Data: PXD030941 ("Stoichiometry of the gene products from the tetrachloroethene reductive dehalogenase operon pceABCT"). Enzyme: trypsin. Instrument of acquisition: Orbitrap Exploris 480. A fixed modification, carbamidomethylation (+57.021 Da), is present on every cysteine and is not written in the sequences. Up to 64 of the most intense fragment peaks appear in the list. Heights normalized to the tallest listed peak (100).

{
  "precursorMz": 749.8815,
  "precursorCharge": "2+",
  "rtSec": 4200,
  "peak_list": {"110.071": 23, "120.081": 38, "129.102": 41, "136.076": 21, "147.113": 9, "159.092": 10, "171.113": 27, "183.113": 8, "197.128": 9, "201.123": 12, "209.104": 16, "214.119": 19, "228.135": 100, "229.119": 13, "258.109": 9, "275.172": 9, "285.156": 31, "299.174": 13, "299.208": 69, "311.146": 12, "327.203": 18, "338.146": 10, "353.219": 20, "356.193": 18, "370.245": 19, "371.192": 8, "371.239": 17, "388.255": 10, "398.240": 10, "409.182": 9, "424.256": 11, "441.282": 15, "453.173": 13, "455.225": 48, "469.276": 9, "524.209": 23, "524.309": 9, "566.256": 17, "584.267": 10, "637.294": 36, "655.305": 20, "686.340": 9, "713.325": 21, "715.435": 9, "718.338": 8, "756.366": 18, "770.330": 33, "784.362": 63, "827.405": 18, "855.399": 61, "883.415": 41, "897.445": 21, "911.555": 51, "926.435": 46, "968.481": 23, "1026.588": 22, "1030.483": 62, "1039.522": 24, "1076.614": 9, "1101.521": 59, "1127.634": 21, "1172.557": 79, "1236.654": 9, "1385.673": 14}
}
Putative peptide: LGGVAAFIDAEHALD (confidence 99%)
Formula: C67H103N17O22
Error: +1.4 ppm
Explained intensity: 55%
Bond coverage: 11 of 14
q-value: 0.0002
Peptide ends: one end was not made by the enzyme
Stretches of unproven order: H12-D15
Fragment matches:
110.071 → immonium H
120.081 → immonium F
171.113 → b(2)
209.104 → int(HA)
214.119 → int(GGV)
228.135 → b(3)
229.119 → y(2)-H2O
285.156 → int(GGVA)
299.208 → a(4)
327.203 → b(4)
338.146 → int(AEH)
370.245 → a(5)
398.240 → b(5)
409.182 → int(AEHA)
441.282 → a(6)
453.173 → int(DAEH)
455.225 → y(4)
469.276 → b(6)
566.256 → y(5)-H2O
584.267 → y(5)
637.294 → y(6)-H2O
655.305 → y(6)
770.330 → y(7)
883.415 → y(8)
1030.483 → y(9)
1101.521 → y(10)
1172.557 → y(11)
1385.673 → y(14)